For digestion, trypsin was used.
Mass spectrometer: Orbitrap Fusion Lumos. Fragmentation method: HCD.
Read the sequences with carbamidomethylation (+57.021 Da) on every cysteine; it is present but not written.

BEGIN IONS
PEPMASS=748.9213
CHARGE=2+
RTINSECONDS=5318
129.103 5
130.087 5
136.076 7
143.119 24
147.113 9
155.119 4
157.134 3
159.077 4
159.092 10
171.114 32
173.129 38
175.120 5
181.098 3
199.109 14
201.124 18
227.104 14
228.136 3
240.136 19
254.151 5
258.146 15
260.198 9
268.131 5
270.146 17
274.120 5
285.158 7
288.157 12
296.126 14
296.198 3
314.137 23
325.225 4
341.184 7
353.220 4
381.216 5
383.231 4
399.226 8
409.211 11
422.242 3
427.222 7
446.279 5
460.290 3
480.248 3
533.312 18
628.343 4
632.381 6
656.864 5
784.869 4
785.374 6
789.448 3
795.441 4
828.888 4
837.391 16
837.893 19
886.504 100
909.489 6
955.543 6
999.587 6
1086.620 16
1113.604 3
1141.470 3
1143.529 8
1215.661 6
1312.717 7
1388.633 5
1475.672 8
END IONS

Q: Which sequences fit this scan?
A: IAPESIPSLEALTR [very high]

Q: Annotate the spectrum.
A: y1 175.120, y4 460.290, y7 789.448, y8 886.504, y9 999.587, y10 1086.620, y11 1215.661, y12 1312.717, y12 2+ 656.864, b5-H2O 480.248, a2 157.134, PES-H2O internal 296.126, PES internal 314.137, PESI internal 427.222

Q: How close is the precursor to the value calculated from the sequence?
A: Theoretical m/z = 748.9196, thus error = +2.3 ppm.